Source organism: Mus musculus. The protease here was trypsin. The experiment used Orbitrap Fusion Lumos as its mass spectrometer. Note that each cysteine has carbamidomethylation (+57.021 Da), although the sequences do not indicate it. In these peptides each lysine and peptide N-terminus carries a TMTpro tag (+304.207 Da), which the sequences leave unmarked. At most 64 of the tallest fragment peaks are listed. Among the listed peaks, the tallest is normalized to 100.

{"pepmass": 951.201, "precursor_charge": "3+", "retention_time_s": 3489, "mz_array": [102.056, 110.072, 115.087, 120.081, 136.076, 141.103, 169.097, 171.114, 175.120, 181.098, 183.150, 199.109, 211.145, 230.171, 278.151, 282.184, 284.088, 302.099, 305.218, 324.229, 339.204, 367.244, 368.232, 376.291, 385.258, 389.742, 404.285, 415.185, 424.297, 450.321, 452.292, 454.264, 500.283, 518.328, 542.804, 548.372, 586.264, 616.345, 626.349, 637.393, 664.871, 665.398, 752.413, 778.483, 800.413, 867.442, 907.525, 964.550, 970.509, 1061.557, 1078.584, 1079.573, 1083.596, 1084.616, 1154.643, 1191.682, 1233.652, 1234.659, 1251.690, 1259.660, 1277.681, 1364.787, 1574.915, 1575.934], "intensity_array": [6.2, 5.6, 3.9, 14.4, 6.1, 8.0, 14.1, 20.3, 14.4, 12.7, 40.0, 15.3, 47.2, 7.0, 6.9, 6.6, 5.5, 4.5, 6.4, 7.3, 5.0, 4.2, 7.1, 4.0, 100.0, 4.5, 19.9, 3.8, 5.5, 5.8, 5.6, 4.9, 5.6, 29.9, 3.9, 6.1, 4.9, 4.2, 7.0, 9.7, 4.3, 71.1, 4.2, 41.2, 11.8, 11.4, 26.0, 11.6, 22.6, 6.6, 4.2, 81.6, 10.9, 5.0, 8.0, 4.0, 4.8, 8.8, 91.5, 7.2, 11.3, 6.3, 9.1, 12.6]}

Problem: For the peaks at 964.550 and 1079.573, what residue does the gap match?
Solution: Here the gap is 115.023, a match for aspartate (D) with its residue mass of 115.027.

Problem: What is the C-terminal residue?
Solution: Arginine, R.

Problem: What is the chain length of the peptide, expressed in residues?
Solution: 23 residues.

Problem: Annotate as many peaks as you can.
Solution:
| m/z | ion |
|---|---|
| 175.120 | y1 |
| 385.258 | y3 |
| 500.283 | y4 |
| 800.413 | y6 |
| 970.509 | y8 |
| 1083.596 | y9 |
| 1154.643 | y10 |
| 1251.690 | y11 |
| 626.349 | y11^2 |
| 1364.787 | y12 |
| 1574.915 | y14 |
| 404.285 | b1 |
| 518.328 | b2 |
| 665.398 | b3 |
| 778.483 | b4 |
| 907.525 | b5 |
| 964.550 | b6 |
| 1079.573 | b7 |
| 1277.681 | b9 |
| 367.244 | y3-H2O |
| 368.232 | y3-NH3 |
| 1234.659 | y11-NH3 |
| 1061.557 | b7-H2O |
| 1259.660 | b9-H2O |
| 376.291 | a1 |
| 637.393 | a3 |
| 141.103 | int PA-CO |
| 169.097 | int PA |
| 171.114 | int LG |
| 181.098 | int PT-H2O |
| 183.150 | int PL-CO |
| 199.109 | int PT |
| 211.145 | int PL |
| 282.184 | int LPA |
| 284.088 | int EGD-H2O |
| 302.099 | int EGD |
| 324.229 | int PLL |
| 339.204 | int PALG |
| 415.185 | int LEGD |
| 452.292 | int PALGL |
| 102.056 | imm. E |
| 110.072 | imm. H |
| 120.081 | imm. F |
| 136.076 | imm. Y |
| 305.218 | tag ion |

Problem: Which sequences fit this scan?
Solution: VNFLEGDPTPLLPALGLYHDPLR [0.99]

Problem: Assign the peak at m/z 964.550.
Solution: m/z 964.550 corresponds to b6, i.e. the first 6 residues (VNFLEG), charge 1+.

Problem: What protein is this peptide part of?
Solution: Potassium voltage-gated channel subfamily B member 1 (Kcnb1, Q03717), residues 673 to 695.

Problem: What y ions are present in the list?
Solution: y1, y3, y4, y6, y8, y9, y10, y11, y12 and y14.

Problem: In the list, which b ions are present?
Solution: b1, b2, b3, b4, b5, b6, b7 and b9.